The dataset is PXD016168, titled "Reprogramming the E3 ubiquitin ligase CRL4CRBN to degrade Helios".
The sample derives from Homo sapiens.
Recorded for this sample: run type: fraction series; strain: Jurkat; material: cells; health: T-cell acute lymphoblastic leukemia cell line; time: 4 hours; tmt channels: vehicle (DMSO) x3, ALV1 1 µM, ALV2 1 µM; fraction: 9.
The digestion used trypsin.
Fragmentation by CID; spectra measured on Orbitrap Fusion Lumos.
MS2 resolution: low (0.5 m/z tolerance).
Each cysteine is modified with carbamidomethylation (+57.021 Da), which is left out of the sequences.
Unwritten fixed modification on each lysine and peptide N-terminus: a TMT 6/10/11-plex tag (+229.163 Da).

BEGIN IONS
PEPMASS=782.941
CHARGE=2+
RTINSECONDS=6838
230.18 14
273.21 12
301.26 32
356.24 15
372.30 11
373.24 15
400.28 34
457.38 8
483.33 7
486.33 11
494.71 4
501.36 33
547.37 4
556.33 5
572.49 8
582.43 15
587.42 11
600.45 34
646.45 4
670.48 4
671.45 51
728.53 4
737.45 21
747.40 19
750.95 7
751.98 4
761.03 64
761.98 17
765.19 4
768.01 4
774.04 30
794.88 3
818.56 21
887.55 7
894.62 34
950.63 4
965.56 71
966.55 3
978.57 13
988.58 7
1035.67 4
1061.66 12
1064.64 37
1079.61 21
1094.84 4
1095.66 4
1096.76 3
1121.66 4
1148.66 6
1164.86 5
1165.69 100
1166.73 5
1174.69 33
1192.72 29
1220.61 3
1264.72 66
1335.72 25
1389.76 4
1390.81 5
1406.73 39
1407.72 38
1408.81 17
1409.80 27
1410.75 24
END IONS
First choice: AVTVAFCTLPTR (prob. 99%)
Calculated mass: 1563.8646 Da | Matched intensity: 67% | Cleavages seen: 10 of 11 | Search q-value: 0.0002 | Protein match: Ceramide-1-phosphate transfer protein (CPTP, Q5TA50) | Species: Homo sapiens | Residues the ladder does not order: P10-T11
Assigned peaks:
* 273.21 = a1
* 301.26 = b1
* 356.24 = y3-NH3
* 372.30 = a2
* 373.24 = y3
* 400.28 = b2
* 486.33 = y4
* 501.36 = b3
* 572.49 = a4
* 582.43 = b4-H2O
* 587.42 = y5
* 600.45 = b4
* 671.45 = b5
* 747.40 = y6
* 774.04 = prec-H2O^2
* 818.56 = b6
* 894.62 = y7
* 950.63 = a7
* 965.56 = y8
* 966.55 = y8 13C
* 978.57 = b7
* 1061.66 = b8-H2O
* 1064.64 = y9
* 1079.61 = b8
* 1148.66 = y10-NH3
* 1165.69 = y10
* 1166.73 = y10 13C
* 1174.69 = b9-H2O
* 1192.72 = b9
* 1264.72 = y11
* 1390.81 = b11